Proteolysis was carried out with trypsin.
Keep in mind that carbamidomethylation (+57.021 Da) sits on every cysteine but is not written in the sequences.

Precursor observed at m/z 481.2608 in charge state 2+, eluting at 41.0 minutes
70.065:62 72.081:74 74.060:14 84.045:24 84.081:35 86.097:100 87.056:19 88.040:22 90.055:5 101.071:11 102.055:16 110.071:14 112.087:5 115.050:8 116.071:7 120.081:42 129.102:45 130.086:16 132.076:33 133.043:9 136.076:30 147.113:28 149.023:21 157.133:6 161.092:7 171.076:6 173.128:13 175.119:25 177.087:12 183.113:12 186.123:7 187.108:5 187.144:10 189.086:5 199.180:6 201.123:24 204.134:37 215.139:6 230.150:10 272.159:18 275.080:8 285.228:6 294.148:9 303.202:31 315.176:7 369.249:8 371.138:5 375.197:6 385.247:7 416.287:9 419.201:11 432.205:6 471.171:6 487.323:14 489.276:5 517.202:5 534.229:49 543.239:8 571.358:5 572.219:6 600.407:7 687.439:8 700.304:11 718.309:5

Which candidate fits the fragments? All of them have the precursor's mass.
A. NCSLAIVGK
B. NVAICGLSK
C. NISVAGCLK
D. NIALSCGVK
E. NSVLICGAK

Option: A; peptide: NCSLAIVGK. Compare the matched b and y ions: 8 for A, 1 for B, 1 for C, 2 for D and 1 for E.

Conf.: 99%
Assigned peaks:
147.113	y1
204.134	y2
303.202	y3
416.287	y4
487.323	y5
600.407	y6
687.439	y7
275.080	b2
129.102	y1-H2O
130.086	y1-NH3
186.123	y2-H2O
187.108	y2-NH3
87.056	a1
272.159	internal SLA
385.247	internal SLAI
72.081	imm V
84.081	imm K-NH3
86.097	imm L/I
133.043	imm C(cam)